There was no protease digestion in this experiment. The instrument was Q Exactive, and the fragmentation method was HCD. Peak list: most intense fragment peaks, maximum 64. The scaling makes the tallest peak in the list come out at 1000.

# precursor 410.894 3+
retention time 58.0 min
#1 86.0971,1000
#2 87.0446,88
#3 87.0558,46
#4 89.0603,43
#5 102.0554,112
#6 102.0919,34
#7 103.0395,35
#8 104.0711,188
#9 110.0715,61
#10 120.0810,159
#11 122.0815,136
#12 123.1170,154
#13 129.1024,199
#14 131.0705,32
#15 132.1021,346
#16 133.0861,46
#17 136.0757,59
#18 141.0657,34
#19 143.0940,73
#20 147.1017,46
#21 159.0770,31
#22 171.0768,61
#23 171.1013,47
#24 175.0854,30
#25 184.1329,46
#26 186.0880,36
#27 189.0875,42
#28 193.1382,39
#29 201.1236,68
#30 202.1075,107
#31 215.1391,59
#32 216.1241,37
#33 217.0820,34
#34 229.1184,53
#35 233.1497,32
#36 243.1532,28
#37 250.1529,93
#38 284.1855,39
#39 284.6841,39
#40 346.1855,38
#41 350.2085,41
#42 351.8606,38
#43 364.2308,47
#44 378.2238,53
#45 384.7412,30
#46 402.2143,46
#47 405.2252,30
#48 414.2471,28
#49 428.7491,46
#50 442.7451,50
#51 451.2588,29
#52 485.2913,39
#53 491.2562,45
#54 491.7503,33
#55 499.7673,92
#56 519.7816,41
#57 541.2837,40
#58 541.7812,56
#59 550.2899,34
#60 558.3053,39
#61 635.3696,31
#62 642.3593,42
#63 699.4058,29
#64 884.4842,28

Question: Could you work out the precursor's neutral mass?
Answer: Take the m/z, subtract 1.00728, multiply what remains by 3, and you get 1229.660 Da.

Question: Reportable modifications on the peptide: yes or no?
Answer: The answer is no.

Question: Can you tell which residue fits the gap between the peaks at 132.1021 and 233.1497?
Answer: The residue matching the gap of 101.0476 is threonine (T), residue mass 101.0477.

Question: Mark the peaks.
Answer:
ion	m/z
imm(L/I)	86.0971
imm(N)	87.0558
imm(E)	102.0554
y1	132.1021
int ID-CO	201.1236
y2-H2O	215.1391
int ID	229.1184
y2	233.1497
b6++	378.2238
b3	414.2471
b7++	442.7451
b8-NH3++	491.2562
b8++	499.7673
b9-H2O++	541.2837
b9-NH3++	541.7812
b9++	550.2899
b5	642.3593
b7	884.4842

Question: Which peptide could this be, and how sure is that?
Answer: REKIDLENTL
Est. probability: 0.99

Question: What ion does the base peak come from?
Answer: m/z: 86.0971 | Ion: imm(L/I) | Description: the immonium ion of leucine or isoleucine

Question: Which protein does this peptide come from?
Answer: Coiled-coil domain-containing protein 6 (CCDC6, Q16204), residues 197 to 206.